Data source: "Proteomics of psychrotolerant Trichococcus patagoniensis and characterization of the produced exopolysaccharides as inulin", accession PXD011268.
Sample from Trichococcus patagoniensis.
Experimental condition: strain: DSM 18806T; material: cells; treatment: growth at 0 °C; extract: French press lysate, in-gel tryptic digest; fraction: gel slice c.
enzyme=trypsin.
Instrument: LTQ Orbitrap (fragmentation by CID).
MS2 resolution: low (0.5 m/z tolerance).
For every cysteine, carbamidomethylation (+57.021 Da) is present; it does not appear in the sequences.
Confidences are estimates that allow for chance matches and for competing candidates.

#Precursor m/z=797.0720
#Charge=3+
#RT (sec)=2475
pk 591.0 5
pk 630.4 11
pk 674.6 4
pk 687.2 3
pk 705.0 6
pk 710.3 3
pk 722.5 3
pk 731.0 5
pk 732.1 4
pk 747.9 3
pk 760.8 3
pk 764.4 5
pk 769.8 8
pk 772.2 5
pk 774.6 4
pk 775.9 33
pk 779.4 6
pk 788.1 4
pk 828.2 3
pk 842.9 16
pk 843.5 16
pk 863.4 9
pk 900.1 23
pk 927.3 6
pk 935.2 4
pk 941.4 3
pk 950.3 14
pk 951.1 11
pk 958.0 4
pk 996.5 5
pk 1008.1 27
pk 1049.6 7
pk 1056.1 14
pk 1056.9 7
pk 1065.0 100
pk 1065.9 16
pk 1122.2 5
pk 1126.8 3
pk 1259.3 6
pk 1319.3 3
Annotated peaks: 1065.0 = y19(2+); 1008.1 = y18(2+); 900.1 = y16(2+) or b8-NH3; 842.9 = y15(2+); 950.3 = y17(2+); 1056.1 = y19-H2O(2+); 705.0 = b6; 927.3 = y9; 591.0 = b5
Peptide: M(ox)INDTNPDFVWIGLGAPKQEK (0.90)
Molecular formula: C107H165N27O33S | Calculated monoisotopic mass: 2388.1784 Da | Share of listed intensity explained: 50% | Backbone bonds with an ion: 6 of 20 | Source protein: N-acetylglucosaminyldiphosphoundecaprenol N-acetyl-beta-D-mannosaminyltransferase (C8U37_10236, A0A2T5IQ26) | Residues: 188-208 | Organism: Trichococcus patagoniensis | Precursor neutral mass: 2388.194 Da